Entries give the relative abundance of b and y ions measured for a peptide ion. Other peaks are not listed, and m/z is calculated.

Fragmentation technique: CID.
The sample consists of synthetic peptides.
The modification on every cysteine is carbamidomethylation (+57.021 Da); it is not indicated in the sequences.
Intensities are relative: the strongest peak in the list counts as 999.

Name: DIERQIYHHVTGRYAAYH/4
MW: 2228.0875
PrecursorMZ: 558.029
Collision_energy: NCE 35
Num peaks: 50
229.118 44 b2
312.642 22 y5^2
313.487 44 y8^3
319.140 44 y2
358.161 44 b3
378.206 22 b6^2
390.177 44 y3
392.197 200 y10^3
398.200 44 b9^3
419.204 44 y7^2
431.223 44 b10^3
437.883 178 y11^3
459.738 44 b7^2
461.214 111 y4
464.905 44 b11^3
469.728 244 y8^2
492.237 133 y12^3
514.262 244 b4
519.262 444 y9^2
528.267 266 b8^2
529.932 999 y13^3
535.946 422 b13^3
572.618 44 y14^3
587.791 466 y10^2
590.301 22 b14^3
596.797 178 b9^2
613.980 178 b15^3
624.278 111 y5
637.659 488 b16^3
642.321 133 b5
646.331 89 b10^2
656.321 244 y11^2
667.666 222 y16^3
692.013 621 b17^3
696.855 67 b11^2
705.361 67 y17^3
725.365 44 b12^2
737.852 133 y12^2
755.405 133 b6
794.394 22 y13^2
803.416 44 b13^2
837.400 22 y7
858.424 44 y14^2
884.948 44 b14^2
918.468 222 b7
920.466 44 b15^2
938.448 67 y8
955.985 289 b16^2
1055.527 155 b8
1057.538 22 y17^2

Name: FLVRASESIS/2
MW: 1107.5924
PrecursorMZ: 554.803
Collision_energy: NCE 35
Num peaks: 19
219.134 34 y2
261.160 68 b2
306.166 34 y3
360.228 23 b3
402.224 11 b7^2
424.727 11 y8^2
435.209 45 y4
445.740 238 b8^2
502.282 999 b9^2
516.329 79 b4
522.241 57 y5
587.366 34 b5
593.278 23 y6
674.398 68 b6
749.379 68 y7
803.441 182 b7
848.447 125 y8
890.473 409 b8
1003.557 79 b9

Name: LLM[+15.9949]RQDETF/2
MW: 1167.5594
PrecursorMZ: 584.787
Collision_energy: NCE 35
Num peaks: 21
166.086 24 y1
227.175 61 b2
267.134 219 y2
329.689 24 b5^2
374.211 24 b3
387.202 85 b6^2
396.177 61 y3
451.724 122 b7^2
471.703 73 y7^2
502.247 999 b8^2
511.203 61 y4
528.245 85 y8^2
530.312 61 b4
639.262 24 y5
658.370 97 b5
773.397 146 b6
795.363 110 y6
902.440 512 b7
942.399 207 y7
1003.488 219 b8
1055.483 12 y8

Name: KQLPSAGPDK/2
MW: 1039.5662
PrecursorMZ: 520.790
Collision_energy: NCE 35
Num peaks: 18
257.161 86 b2
336.172 86 y7^2
341.698 57 b7^2
359.193 57 y3
370.245 371 b3
416.214 200 y4
447.738 143 b9^2
456.743 114 y9^2
467.298 57 b4
487.251 114 y5
554.330 29 b5
574.283 86 y6
625.367 114 b6
671.336 999 y7
682.388 57 b7
784.420 657 y8
894.468 257 b9
912.479 542 y9

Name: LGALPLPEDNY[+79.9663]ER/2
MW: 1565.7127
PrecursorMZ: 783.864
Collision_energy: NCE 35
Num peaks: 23
242.150 90 b3
355.234 90 b4
452.287 90 b5
453.155 10 y6^2
501.682 230 y7^2
547.191 30 y3
558.224 20 y8^2
565.371 270 b6
606.750 769 y9^2
661.234 90 y4
662.424 30 b7
663.292 310 y10^2
698.811 40 y11^2
727.322 20 y12^2
776.261 50 y5
791.466 10 b8
905.304 20 y6
906.493 50 b9
1002.356 929 y7
1020.536 10 b10
1115.441 60 y8
1212.493 999 y9
1392.608 10 b12

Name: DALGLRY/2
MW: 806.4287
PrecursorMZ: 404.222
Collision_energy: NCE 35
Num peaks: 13
182.081 90 y1
187.071 240 b2
300.155 340 b3
311.190 190 y5^2
313.685 20 b6^2
338.182 80 y2
346.708 20 y6^2
357.177 100 b4
451.266 110 y3
470.261 60 b5
508.288 999 y4
621.372 490 y5
626.362 160 b6

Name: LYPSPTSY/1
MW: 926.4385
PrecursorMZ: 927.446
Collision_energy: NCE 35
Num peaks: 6
467.214 310 y4
554.246 20 y5
651.298 999 y6
659.340 20 b6
746.372 60 b7
814.362 30 y7

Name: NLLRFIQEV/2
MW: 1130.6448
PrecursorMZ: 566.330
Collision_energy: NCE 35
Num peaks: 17
228.134 40 b2
247.129 50 y2
341.218 50 b3
375.187 110 y3
443.269 50 b7^2
452.766 70 y7^2
488.271 40 y4
497.319 40 b4
507.790 999 b8^2
509.308 260 y8^2
635.340 20 y5
644.388 30 b5
757.472 170 b6
791.441 40 y6
885.531 170 b7
904.525 60 y7
1014.573 30 b8